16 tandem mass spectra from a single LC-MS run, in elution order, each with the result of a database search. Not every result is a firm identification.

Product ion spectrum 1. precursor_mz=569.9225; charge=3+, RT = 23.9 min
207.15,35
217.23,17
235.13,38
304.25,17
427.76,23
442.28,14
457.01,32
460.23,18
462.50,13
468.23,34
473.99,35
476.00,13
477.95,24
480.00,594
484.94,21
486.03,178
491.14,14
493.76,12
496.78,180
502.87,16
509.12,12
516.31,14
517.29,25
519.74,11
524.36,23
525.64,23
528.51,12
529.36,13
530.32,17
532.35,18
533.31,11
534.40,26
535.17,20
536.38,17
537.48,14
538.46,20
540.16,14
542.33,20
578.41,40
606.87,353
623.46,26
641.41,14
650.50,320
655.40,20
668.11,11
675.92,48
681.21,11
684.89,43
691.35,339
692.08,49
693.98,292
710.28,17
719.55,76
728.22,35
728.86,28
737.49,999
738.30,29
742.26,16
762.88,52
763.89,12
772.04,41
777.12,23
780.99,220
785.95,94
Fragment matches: 207.15: a2 | 235.13: b2 | 486.03: y15-H2O(3+) | 496.78: y10(2+) | 578.41: y11(2+) | 606.87: y12(2+) | 650.50: y13(2+) | 693.98: y14(2+) | 737.49: y15(2+) | 780.99: y16(2+)
Best match: FSSSSGYGGGSSRVC(cam)GR
Confidence: confident, 99%
Calculated mass: 1706.7431 Da; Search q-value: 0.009; Source protein: Keratin, type I cytoskeletal 9 (KRT9, P35527); Protein's organism: Homo sapiens

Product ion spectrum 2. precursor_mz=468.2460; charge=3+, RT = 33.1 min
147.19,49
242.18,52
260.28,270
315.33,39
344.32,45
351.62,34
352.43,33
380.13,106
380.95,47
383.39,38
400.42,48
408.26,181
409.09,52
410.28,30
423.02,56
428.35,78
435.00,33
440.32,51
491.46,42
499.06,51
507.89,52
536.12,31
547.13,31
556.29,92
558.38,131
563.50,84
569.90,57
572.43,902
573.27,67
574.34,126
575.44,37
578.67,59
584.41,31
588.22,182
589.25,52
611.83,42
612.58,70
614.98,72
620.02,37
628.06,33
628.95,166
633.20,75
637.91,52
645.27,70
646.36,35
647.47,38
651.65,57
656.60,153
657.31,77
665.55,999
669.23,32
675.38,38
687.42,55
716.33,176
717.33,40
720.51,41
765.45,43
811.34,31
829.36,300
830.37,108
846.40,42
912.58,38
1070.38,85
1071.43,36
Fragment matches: 147.19: y1 | 242.18: y2-H2O | 260.28: y2 | 344.32: b4 | 408.26: y7(2+) | 563.50: b11-H2O(2+) | 572.43: b11(2+) | 588.22: b6 | 589.25: b6 13C | 628.95: b12(2+) | 657.31: b7-H2O | 675.38: b7 | 912.58: y8
Best match: NSAAFPSEEPIIK
Confidence: tentative, 40%
Competing matches: TQKSEADSQIPAK - doubtful, 10%

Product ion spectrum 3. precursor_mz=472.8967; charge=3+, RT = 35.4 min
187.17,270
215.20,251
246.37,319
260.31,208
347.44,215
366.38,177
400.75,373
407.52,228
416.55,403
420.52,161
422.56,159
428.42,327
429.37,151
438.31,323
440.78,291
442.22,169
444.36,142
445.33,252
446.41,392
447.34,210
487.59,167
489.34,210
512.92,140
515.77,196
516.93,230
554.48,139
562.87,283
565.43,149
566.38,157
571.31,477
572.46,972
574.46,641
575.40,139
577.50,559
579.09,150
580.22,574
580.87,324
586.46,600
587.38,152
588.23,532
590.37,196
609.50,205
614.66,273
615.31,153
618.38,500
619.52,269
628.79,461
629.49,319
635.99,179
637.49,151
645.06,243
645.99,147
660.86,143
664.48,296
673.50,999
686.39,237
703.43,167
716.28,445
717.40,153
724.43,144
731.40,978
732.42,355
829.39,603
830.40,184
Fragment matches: none made
Best match: no peptide assigned

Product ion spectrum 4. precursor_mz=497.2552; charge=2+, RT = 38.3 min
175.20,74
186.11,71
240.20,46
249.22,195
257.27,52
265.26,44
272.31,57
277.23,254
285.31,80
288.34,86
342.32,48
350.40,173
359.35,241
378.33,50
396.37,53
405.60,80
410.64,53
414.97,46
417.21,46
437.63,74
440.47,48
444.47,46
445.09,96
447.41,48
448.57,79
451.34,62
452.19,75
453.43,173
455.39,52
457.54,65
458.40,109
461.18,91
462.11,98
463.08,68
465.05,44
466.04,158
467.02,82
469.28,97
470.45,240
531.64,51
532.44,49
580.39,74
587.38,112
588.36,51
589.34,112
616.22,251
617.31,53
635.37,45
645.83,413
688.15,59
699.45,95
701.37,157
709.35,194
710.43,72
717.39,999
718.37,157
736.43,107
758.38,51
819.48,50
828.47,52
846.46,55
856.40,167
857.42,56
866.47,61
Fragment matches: 175.20: y1 | 249.22: a2 | 277.23: b2 | 288.34: y2 | 342.32: y3-NH3 | 350.40: a3 or y6-H2O(2+) | 359.35: y3 | 378.33: b3 | 470.45: y4-NH3 | 635.37: b5 | 699.45: y6-H2O | 717.39: y6 | 718.37: y6 13C | 819.48: b7 | 828.47: y7-H2O | 846.46: y7
Best match: FETEQALR
Confidence: fairly confident, 85%
Calculated mass: 992.4927 Da; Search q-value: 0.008; Source protein: Keratin, type I cytoskeletal 17 (KRT17, Q04695); Protein's organism: Homo sapiens

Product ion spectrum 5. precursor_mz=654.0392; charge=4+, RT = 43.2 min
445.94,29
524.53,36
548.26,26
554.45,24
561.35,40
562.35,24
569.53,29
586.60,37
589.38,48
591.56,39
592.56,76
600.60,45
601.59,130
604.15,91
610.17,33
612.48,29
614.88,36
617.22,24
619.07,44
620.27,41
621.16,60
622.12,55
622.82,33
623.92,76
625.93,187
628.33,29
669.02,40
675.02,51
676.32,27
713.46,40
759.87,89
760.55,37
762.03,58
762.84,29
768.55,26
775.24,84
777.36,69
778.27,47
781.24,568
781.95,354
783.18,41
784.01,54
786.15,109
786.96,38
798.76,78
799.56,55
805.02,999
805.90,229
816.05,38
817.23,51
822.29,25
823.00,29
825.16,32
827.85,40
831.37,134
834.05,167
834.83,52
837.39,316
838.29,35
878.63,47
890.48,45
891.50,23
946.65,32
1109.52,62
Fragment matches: 561.35: y5 | 676.32: y6 | 775.24: y20-H2O(3+) | 777.36: y7 | 781.24: y20(3+) | 786.15: y13(2+) | 805.02: y21(3+) | 834.05: y22(3+) | 890.48: y8 | 891.50: y8 13C
Best match: NSAGM(ox)DEHGKPYQYEITDHGYGK
Confidence: fairly confident, 95%
Calculated mass: 2612.1238 Da; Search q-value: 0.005

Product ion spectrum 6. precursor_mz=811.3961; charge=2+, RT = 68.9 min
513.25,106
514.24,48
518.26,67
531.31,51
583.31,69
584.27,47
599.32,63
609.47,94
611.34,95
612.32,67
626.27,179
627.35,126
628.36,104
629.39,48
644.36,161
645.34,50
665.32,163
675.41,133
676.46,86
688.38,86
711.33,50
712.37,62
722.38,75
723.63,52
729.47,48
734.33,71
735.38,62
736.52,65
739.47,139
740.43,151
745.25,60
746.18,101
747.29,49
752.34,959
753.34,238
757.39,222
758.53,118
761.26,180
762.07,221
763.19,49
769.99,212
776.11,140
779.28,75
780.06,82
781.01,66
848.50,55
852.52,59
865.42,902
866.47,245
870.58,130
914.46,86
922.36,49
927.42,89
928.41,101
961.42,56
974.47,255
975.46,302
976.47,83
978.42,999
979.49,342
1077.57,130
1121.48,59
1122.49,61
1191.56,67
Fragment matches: none made
Best match: unassigned

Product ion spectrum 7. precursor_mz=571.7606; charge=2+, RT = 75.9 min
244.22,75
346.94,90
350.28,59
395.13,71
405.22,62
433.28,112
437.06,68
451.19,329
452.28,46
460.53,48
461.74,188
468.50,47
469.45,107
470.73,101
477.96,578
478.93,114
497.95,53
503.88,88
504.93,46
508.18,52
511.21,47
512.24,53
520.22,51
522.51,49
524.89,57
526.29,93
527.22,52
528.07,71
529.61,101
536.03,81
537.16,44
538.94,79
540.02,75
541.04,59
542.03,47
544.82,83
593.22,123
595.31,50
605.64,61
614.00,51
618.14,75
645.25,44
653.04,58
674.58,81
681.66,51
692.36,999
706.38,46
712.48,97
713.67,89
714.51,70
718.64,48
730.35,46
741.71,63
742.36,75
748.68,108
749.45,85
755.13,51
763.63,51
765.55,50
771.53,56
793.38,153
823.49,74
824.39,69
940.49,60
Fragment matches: 346.94: y6(2+) | 350.28: b3 | 433.28: b4-H2O | 451.19: b4 | 452.28: b4 13C | 461.74: y8-H2O(2+) | 470.73: y8(2+) | 508.18: y4 | 595.31: y5 | 692.36: y6 | 793.38: y7
Best match: SDFTPSDFAR
Confidence: fairly confident, 90%
Calculated mass: 1141.5040 Da; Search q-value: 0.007

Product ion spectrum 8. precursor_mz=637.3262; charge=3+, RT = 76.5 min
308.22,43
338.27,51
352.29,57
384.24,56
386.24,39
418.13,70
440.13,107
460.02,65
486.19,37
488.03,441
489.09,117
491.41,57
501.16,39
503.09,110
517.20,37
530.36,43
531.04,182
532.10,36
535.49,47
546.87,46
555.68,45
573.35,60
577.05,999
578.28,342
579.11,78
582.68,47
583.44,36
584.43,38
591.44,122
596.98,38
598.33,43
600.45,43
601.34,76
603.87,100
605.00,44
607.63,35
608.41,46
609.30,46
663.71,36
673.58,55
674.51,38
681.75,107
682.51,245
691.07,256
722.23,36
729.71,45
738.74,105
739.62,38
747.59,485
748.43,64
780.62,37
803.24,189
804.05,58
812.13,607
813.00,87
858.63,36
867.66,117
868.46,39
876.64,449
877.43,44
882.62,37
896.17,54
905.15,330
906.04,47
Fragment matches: 530.36: b5 | 591.44: y10(2+) | 603.87: y16(3+) | 691.07: y12(2+) | 747.59: y13(2+) | 812.13: y14(2+) | 867.66: y15-H2O(2+) | 876.64: y15(2+) | 905.15: y16(2+)
Best match: TGEELQAAEDKINHLNK
Confidence: fairly confident, 95%
Calculated mass: 1908.9541 Da; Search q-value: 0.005

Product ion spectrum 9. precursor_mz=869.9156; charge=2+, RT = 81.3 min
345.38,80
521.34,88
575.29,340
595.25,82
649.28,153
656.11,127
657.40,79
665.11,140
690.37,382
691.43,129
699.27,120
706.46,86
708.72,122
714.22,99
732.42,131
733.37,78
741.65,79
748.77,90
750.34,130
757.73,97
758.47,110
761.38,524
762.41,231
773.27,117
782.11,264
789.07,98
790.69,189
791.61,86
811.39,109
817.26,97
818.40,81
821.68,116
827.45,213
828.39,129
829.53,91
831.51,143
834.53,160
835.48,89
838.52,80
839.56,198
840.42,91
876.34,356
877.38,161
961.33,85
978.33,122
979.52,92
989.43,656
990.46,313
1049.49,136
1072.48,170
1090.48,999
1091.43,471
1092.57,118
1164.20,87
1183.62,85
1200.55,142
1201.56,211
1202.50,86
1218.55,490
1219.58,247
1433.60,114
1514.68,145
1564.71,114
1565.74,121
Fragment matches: none made
Best match: no confident match

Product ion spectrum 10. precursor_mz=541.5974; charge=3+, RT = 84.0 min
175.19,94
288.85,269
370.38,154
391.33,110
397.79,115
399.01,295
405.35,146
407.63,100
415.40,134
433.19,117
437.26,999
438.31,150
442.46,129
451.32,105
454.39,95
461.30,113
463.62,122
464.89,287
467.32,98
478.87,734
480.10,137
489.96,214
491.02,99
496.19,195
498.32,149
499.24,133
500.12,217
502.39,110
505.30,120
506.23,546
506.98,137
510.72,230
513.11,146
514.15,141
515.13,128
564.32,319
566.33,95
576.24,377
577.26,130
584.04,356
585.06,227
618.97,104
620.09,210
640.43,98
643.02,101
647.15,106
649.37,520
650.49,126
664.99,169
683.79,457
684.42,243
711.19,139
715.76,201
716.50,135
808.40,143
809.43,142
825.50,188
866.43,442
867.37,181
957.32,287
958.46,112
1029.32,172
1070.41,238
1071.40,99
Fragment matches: 175.19: y1 | 370.38: b6-H2O(2+) | 405.35: y6(2+) | 407.63: b7(2+) | 437.26: y3 | 438.31: y3 13C | 478.87: b8-H2O(2+) | 506.23: y8-H2O(2+) | 576.24: b5-H2O | 577.26: b5-H2O 13C | 584.04: y9(2+) | 640.43: y10(2+) | 649.37: y5 | 650.49: y5 13C | 683.79: y11(2+) | 866.43: y7 | 867.37: y7 13C | 1029.32: y8
Best match: QQSLHYGC(cam)LVFDR
Confidence: confident, 99%
Calculated mass: 1621.7671 Da; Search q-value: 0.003; Source protein: Mannose-1-phosphate guanylyltransferase regulatory subunit alpha (Gmppa, Q8SXU3); Protein's organism: Drosophila melanogaster

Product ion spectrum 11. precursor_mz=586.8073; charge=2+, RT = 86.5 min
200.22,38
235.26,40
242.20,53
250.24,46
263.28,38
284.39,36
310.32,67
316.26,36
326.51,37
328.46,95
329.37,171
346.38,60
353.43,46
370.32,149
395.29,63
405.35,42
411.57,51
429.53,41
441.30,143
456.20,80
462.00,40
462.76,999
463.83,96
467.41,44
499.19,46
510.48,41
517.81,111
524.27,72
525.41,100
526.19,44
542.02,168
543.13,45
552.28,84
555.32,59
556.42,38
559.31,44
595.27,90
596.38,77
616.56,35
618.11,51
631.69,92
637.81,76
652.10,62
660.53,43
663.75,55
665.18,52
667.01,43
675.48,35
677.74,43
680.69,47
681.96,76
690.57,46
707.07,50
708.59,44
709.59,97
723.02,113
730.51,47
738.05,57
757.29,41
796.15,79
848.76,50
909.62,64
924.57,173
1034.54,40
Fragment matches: none made
Best match: none found

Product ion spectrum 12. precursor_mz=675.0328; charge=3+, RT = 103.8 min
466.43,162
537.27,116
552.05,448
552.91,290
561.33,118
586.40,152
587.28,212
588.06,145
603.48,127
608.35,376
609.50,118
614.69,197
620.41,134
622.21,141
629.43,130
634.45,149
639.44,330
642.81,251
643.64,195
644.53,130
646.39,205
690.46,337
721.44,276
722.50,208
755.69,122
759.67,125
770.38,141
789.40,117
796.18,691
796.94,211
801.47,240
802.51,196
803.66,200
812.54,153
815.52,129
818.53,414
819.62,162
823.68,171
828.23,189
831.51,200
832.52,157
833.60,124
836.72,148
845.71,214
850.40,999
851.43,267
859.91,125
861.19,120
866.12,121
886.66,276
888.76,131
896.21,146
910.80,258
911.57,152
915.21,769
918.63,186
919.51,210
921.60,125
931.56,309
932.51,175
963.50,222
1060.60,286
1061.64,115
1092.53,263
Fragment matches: 587.28: y10(2+) or b10(2+) | 850.40: y7 or b7 | 963.50: y8 or b8 | 1060.60: y9 or b9
Best match: IHLDQDKIPLAMIQTMR
Confidence: doubtful, 25%

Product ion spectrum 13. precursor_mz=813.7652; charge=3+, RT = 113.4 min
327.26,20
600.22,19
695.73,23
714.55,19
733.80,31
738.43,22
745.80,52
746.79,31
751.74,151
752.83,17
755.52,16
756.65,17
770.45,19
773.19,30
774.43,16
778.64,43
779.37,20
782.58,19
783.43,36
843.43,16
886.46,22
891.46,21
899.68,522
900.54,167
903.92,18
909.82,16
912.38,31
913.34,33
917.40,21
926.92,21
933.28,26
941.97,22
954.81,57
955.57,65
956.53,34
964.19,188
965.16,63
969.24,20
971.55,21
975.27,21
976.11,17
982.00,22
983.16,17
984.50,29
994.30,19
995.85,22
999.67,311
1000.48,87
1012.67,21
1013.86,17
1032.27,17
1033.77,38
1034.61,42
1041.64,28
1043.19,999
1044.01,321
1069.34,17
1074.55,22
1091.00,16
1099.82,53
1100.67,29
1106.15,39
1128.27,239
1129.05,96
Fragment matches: 899.68: y16(2+) | 964.19: y17(2+) | 999.67: y18(2+) | 1043.19: y19(2+) | 1099.82: y20(2+) | 1128.27: y21(2+)
Best match: ALGISAEPQSESSLLLEHVSFPK
Confidence: confident, 99%
Calculated mass: 2438.2693 Da; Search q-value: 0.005; Source protein: cGMP-dependent protein kinase, isozyme 2 forms cD4/T1/T3A/T3B (for, Q03043); Protein's organism: Drosophila melanogaster

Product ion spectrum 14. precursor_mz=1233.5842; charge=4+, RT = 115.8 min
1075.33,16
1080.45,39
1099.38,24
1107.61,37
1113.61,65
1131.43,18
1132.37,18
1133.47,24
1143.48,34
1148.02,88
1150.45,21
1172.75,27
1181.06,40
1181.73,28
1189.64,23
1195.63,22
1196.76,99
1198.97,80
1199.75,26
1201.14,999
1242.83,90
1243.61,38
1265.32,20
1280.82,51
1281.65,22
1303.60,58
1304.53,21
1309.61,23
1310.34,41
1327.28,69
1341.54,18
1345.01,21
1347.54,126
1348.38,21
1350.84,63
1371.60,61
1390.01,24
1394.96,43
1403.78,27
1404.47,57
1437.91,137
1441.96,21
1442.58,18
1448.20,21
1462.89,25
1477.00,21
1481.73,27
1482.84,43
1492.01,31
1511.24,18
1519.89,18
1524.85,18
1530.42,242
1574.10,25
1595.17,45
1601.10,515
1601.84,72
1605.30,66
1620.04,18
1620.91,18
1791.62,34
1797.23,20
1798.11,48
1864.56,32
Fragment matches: none made
Best match: not identified

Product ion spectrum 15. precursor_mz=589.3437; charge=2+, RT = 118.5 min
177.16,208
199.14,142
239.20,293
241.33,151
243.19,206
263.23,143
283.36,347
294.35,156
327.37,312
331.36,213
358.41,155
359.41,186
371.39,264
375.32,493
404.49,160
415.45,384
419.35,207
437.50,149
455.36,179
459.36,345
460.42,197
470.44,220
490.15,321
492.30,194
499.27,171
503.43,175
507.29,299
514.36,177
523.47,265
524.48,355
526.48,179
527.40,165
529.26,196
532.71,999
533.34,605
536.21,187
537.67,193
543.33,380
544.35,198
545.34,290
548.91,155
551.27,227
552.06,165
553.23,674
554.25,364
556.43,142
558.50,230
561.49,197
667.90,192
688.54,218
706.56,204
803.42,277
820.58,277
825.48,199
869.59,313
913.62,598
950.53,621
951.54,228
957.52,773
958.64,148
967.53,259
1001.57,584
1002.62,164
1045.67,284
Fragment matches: none made
Best match: no reliable match

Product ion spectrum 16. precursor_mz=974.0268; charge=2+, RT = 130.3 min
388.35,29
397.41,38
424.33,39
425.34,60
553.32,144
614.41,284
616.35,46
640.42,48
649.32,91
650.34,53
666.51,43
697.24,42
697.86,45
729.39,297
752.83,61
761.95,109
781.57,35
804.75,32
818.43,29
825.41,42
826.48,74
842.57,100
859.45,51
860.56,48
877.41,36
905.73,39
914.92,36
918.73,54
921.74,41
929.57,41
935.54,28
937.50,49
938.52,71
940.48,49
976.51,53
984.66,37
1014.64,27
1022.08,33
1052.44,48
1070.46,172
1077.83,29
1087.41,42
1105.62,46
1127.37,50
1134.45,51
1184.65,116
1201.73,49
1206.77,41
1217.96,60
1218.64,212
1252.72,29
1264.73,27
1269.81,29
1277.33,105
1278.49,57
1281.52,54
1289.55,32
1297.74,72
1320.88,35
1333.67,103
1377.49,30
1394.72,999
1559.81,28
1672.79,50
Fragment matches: none made
Best match: no confident match

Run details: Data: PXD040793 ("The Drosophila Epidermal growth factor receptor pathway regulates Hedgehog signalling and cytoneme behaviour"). Biological source: Drosophila melanogaster. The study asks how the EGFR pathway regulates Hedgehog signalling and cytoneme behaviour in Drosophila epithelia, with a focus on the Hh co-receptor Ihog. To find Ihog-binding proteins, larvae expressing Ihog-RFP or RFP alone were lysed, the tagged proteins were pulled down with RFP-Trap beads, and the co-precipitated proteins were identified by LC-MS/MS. Larvae expressing UAS-Ihog-RFP or UAS-RFP (act-Gal4, Gal80ts, 18 h); RFP-Trap agarose immunoprecipitation; single SDS-PAGE gel slice, in-gel trypsin digestion; nanoLC C18 150 min gradient; LTQ-Orbitrap Velos DDA top20 CID. Recorded for this sample: material: whole larvae; genotype: act-Gal4, Gal80ts > UAS-Ihog-RFP; treatment: RFP-Trap pull-down of Ihog-RFP; time: 18 h transgene expression; extract: RFP-Trap immunoprecipitate. Protease used: trypsin. Data were collected with CID fragmentation on LTQ Orbitrap Velos. Fragment m/z values are accurate only to about 0.5.